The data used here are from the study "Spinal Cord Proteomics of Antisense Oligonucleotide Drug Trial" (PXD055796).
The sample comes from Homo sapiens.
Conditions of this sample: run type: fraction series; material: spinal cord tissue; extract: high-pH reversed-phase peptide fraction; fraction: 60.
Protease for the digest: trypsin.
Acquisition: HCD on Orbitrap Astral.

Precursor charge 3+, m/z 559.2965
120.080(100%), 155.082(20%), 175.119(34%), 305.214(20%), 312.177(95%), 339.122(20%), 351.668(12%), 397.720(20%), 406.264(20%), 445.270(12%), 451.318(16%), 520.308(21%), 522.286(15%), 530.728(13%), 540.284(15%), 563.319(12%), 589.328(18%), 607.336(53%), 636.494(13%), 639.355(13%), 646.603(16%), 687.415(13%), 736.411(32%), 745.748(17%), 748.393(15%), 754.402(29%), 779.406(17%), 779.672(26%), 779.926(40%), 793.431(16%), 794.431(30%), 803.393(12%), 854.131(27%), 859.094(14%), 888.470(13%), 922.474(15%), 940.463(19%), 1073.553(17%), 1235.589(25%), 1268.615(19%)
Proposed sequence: [+304.2071]-TNSFEGPVLDHR 0.99
Theoretical neutral mass: 1674.8650 Da | Error: +1.6 ppm | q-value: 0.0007 | Source protein: Complement component C8 beta chain (C8B, P07358) | Location: 183-194 | Taxon: Homo sapiens | Measured neutral mass: 1674.868 Da | Termini: one end was not made by the enzyme
Annotated peaks:
imm(F) 120.080
internal GP 155.082
y1 175.119
intact tag 305.214
y2 312.177
b1 406.264
b2 520.308
y4 540.284
b3-H2O 589.328
b3 607.336
y5 639.355
y6 736.411
b4 754.402
y7 793.431
y8 922.474
b6 940.463